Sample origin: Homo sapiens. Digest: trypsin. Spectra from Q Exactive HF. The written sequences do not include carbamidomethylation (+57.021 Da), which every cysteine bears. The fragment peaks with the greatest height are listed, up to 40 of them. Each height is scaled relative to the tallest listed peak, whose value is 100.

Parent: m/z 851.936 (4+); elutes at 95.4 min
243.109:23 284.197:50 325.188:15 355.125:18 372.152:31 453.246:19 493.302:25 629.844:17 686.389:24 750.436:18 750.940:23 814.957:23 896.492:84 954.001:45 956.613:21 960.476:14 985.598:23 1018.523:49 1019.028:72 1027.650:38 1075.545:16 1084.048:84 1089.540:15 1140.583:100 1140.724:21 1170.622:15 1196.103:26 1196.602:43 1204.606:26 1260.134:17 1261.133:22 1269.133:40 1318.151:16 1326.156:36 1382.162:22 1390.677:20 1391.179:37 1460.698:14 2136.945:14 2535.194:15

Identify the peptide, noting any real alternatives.
VLAVNQENEQLMEDYEKLASDLLEWIRR
Probability: 0.99

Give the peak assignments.
internal NQ = 243.109; b3 = 284.197; internal NQE = 372.152; y7²⁺ = 493.302; y10²⁺ = 629.844; y11²⁺ = 686.389; y12²⁺ = 750.436; y12²⁺ 13C = 750.940; y13²⁺ = 814.957; y14²⁺ = 896.492; y15²⁺ = 954.001; y7 = 985.598; y16²⁺ = 1018.523; y16²⁺ 13C = 1019.028; y17²⁺ = 1084.048; y18²⁺ = 1140.583; y9-NH3 = 1170.622; y19-NH3²⁺ = 1196.103; y19-NH3²⁺ 13C = 1196.602; y19²⁺ = 1204.606; y20-H2O²⁺ = 1260.134; y20²⁺ = 1269.133; y21²⁺ = 1326.156; y22-NH3²⁺ = 1382.162; y22²⁺ = 1390.677; y22²⁺ 13C = 1391.179

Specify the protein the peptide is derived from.
Alpha-actinin-1 (ACTN1, P12814), residues 265 to 292.